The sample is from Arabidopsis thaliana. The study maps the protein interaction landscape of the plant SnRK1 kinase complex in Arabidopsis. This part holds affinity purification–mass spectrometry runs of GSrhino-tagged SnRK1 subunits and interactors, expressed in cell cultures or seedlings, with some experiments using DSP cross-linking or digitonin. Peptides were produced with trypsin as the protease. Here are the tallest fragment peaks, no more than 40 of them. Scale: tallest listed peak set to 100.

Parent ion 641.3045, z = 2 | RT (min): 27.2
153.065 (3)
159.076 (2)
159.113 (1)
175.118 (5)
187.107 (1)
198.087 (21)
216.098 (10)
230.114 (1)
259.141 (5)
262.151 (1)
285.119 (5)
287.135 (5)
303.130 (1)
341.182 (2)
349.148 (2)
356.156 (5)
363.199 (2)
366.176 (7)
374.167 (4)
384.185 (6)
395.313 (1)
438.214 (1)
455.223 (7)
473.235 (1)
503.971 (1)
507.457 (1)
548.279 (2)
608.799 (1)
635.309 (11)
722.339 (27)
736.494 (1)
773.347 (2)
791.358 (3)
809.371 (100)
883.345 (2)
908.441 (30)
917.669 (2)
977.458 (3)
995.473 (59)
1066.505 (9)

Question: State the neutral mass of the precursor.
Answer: With 1.00728 as the proton mass, (m/z − 1.00728) × 2 = 1280.594 Da.

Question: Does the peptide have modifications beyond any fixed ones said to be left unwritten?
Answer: None.

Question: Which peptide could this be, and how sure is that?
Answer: GSAASVSSSNATSR, 99%

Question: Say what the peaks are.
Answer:
159.076 SA internal
159.113 SV-CO internal
175.118 y(1)+
187.107 SV internal
198.087 b(3)-H2O+
216.098 b(3)+
230.114 SAA internal
259.141 a(4)+
262.151 y(2)+
287.135 b(4)+
356.156 b(5)-H2O+
363.199 y(3)+
374.167 b(5)+
455.223 b(6)-H2O+
473.235 b(6)+
548.279 y(5)+
635.309 y(6)+
722.339 y(7)+
791.358 y(8)-H2O+
809.371 y(8)+
908.441 y(9)+
977.458 y(10)-H2O+
995.473 y(10)+
1066.505 y(11)+